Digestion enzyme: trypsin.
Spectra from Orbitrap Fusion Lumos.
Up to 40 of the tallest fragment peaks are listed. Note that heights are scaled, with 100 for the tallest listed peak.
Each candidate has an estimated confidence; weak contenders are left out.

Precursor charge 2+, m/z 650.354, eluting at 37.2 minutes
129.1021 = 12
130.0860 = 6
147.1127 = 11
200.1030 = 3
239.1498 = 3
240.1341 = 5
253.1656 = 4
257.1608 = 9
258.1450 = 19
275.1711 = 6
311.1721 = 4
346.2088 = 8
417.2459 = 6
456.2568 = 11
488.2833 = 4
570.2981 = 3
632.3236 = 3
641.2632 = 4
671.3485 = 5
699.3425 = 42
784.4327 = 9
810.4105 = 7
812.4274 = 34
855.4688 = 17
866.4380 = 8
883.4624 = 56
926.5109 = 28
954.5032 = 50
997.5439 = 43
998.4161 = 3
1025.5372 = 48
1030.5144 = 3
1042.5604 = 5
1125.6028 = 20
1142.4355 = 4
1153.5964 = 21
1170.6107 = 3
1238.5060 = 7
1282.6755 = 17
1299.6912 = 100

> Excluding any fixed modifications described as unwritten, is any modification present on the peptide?
The answer is no.

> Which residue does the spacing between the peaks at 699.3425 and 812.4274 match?
It works out to 113.0849, which fits leucine or isoleucine (L/I) (residue mass 113.0841).

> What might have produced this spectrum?
LRADNELAAAQK
Match confidence: 0.99

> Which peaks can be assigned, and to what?
y1-H2O = 129.1021, y1-NH3 = 130.0860, y1 = 147.1127, int. AQ = 200.1030, b2-NH3 = 253.1656, y2-H2O = 257.1608, y2-NH3 = 258.1450, y2 = 275.1711, y3 = 346.2088, y4 = 417.2459, b4 = 456.2568, y5 = 488.2833, b5 = 570.2981, a6 = 671.3485, b6 = 699.3425, a7 = 784.4327, b7 = 812.4274, a8 = 855.4688, b8-NH3 = 866.4380, b8 = 883.4624, a9 = 926.5109, b9 = 954.5032, a10 = 997.5439, b10 = 1025.5372, y10 = 1030.5144, a11 = 1125.6028, b11 = 1153.5964

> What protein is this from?
Tektin (g.25433, A0A1B6GWJ6, Cuerna arida), residues 229 to 240.

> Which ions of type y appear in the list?
y1, y2, y3, y4, y5 and y10.

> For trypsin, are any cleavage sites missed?
The missed-cleavage count is 1, with no cut after R2.

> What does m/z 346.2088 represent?
m/z 346.2088 represents y3, namely the last 3 residues (AQK), charge 1+.